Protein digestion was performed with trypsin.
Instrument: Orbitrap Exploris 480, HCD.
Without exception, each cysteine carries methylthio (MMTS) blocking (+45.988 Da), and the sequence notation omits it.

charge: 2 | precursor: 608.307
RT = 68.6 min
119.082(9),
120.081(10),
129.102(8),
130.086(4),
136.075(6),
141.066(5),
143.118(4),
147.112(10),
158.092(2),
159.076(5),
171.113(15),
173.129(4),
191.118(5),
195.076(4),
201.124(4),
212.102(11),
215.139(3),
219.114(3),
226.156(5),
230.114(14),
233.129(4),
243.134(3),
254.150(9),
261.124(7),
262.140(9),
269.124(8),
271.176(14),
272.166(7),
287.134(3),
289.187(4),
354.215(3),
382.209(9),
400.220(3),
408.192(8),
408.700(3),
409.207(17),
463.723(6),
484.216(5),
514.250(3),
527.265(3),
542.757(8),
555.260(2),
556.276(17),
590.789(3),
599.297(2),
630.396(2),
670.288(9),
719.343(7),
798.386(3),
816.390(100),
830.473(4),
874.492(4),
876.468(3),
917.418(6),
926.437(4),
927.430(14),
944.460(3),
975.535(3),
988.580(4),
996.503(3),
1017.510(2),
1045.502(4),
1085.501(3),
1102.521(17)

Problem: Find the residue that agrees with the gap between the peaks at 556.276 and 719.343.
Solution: With a residue mass of 163.063, tyrosine (Y) matches the gap of 163.067.

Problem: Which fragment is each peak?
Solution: [(147.112, "y1 +K"), (262.140, "y2 +D"), (409.207, "y3 +F"), (556.276, "y4 +F"), (719.343, "y5 +Y"), (816.390, "y6 +P"), (408.700, "y6²⁺"), (944.460, "y7 +Q"), (1045.502, "y8 +T"), (1102.521, "y9 +G"), (171.113, "b2 +LG"), (400.220, "b4 +TQ"), (129.102, "y1-H2O"), (130.086, "y1-NH3"), (798.386, "y6-H2O"), (926.437, "y7-H2O"), (927.430, "y7-NH3"), (463.723, "y7-H2O²⁺"), (514.250, "y8-H2O²⁺"), (1085.501, "y9-NH3"), (542.757, "y9-H2O²⁺"), (254.150, "b3-H2O"), (382.209, "b4-H2O"), (143.118, "a2"), (599.297, "prec-H2O²⁺"), (141.066, "int(GT-H2O)"), (159.076, "int(GT)"), (212.102, "int(TQ-H2O)"), (230.114, "int(TQ)"), (233.129, "int(PY-CO)"), (261.124, "int(PY)"), (269.124, "int(GTQ-H2O)"), (287.134, "int(GTQ)"), (408.192, "int(PYF)"), (555.260, "int(PYFF)"), (670.288, "int(PYFFD)"), (120.081, "imm. F"), (136.075, "imm. Y")]

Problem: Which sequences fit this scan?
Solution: LGTQPYFFDK
Match probability: 99%

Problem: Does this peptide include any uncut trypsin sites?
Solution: It has none.

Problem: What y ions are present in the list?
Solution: y1, y2, y3, y4, y5, y6, y7, y8 and y9.